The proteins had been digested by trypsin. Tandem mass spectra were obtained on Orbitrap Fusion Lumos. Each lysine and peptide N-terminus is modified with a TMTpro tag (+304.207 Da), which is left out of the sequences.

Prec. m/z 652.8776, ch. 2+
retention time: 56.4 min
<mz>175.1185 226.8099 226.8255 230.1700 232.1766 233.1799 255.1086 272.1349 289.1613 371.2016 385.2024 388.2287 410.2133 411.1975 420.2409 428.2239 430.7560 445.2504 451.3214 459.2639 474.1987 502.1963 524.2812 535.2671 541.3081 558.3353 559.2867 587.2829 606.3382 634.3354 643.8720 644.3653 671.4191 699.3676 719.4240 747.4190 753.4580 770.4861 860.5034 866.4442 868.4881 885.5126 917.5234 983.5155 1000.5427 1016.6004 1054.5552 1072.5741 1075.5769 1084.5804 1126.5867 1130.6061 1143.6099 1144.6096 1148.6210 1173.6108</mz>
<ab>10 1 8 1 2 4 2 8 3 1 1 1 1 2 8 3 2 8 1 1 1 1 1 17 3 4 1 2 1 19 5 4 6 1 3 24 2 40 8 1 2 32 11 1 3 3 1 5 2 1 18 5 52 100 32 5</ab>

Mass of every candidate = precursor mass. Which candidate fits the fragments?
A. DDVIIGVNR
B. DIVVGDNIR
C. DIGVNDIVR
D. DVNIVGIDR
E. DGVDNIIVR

(A)
Counting the matched b and y ions gives 15 for A, 3 for B, 3 for C, 3 for D and 3 for E.

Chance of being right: 0.99
Assignments:
175.1185	y1 +R
289.1613	y2 +N
388.2287	y3 +V
445.2504	y4 +G
558.3353	y5 +I
671.4191	y6 +I
770.4861	y7 +V
885.5126	y8 +D
420.2409	b1 +D
535.2671	b2 +D
634.3354	b3 +V
747.4190	b4 +I
860.5034	b5 +I
917.5234	b6 +G
1016.6004	b7 +V
272.1349	y2-NH3
371.2016	y3-NH3
428.2239	y4-NH3
541.3081	y5-NH3
753.4580	y7-NH3
868.4881	y8-NH3
606.3382	a3
719.4240	a4
643.8720	precursor-H2O++
644.3653	precursor-NH3++